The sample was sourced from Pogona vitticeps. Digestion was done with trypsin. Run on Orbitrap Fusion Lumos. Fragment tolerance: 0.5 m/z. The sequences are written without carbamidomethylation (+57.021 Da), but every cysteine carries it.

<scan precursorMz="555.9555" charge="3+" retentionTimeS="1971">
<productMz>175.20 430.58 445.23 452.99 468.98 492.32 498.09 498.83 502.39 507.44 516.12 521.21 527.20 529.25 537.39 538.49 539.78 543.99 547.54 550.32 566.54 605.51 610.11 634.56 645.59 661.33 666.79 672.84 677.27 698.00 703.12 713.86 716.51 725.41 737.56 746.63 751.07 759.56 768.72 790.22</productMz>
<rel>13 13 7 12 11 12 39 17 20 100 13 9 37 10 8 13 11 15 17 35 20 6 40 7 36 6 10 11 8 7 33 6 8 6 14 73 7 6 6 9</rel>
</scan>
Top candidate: SSSDASKVTSRGAGLSR (very high)
Modifications: none
Monoisotopic mass: 1664.8442 Da
Mass error: +0.3 ppm
Matched intensity: 55%
Protein match: Filamin-B isoform X1 (FLNB, A0A6J0U485)
Residues: 2595-2611
Species: Pogona vitticeps
Observed mass: 1664.845 Da
Order not fixed by the main ion series: S2-D4, T9-S10, R11-R17
Labelled peaks:
- y1 or b2, 175.20
- y9^2, 452.99
- y14^3 or b15^3, 468.98
- y15^3 or b16^3, 498.09
- y10^2, 502.39
- y16^3, 527.20
- precursor-H2O^3, 550.32
- y11^2, 566.54
- y12^2, 610.11
- y13^2, 645.59
- y14^2 or b15^2, 703.12
- y7, 716.51
- b16-H2O^2 or y15-H2O^2, 737.56
- y15^2 or b16^2, 746.63
- y16^2, 790.22